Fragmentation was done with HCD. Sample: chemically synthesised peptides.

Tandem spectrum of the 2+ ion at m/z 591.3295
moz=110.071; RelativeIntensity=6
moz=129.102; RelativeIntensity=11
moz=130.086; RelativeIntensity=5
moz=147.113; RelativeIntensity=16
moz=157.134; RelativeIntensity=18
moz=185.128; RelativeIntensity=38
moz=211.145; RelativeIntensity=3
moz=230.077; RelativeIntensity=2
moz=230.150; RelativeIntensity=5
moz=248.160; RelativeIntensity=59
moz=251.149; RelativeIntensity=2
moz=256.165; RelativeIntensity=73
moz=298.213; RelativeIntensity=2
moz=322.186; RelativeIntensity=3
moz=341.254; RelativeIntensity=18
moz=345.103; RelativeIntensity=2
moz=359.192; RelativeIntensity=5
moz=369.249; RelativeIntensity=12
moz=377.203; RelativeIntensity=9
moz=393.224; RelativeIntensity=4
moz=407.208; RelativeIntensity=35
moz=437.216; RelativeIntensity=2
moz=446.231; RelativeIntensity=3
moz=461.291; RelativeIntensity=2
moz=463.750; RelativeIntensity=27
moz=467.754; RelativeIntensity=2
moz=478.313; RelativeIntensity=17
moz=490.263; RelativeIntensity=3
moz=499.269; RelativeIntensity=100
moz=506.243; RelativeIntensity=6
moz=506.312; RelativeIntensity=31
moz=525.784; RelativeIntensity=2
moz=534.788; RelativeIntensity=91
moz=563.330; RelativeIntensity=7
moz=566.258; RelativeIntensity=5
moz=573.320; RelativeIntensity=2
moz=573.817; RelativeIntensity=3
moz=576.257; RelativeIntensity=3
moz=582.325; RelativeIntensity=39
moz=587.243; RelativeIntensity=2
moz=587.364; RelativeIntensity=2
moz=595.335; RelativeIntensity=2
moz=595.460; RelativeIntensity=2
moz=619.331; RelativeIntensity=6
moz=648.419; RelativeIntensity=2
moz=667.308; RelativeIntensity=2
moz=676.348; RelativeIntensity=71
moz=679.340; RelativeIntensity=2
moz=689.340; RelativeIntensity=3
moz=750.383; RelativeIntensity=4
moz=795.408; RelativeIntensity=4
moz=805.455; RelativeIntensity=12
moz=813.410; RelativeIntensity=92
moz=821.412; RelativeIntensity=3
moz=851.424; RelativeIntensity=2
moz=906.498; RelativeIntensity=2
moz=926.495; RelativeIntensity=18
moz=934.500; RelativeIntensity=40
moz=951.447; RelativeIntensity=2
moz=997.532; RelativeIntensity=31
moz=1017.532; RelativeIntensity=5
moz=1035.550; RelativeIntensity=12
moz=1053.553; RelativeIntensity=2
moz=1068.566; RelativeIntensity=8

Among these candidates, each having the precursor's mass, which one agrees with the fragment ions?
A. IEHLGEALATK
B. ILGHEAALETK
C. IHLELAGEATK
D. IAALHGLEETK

Option D, IAALHGLEETK. How many b and y ions does each candidate match? 9 for A, 9 for B, 8 for C and 23 for D.

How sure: high, 99%
Matched peaks: 110.07 (immonium H); 129.10 (y1-H2O); 130.09 (y1-NH3); 147.11 (y1); 157.13 (a2); 185.13 (b2); 230.15 (y2-H2O); 248.16 (y2); 251.15 (LH internal); 256.17 (b3); 322.19 (ALH internal); 341.25 (a4); 359.19 (y3-H2O); 369.25 (b4); 377.20 (y3); 393.22 (AALH internal); 407.21 (y7 2+); 437.22 (HGLE internal); 463.75 (y8 2+); 467.75 (b9 2+); 478.31 (a5); 490.26 (y9-H2O 2+); 499.27 (y9 2+); 506.24 (y4); 506.31 (b5); 525.78 (y10-H2O 2+); 534.79 (y10 2+); 563.33 (b6); 582.33 (precursor-H2O 2+); 619.33 (y5); 676.35 (y6); 805.46 (b8); 813.41 (y7); 906.50 (a9); 926.50 (y8); 934.50 (b9); 997.53 (y9); 1017.53 (b10-H2O); 1035.55 (b10); 1068.57 (y10)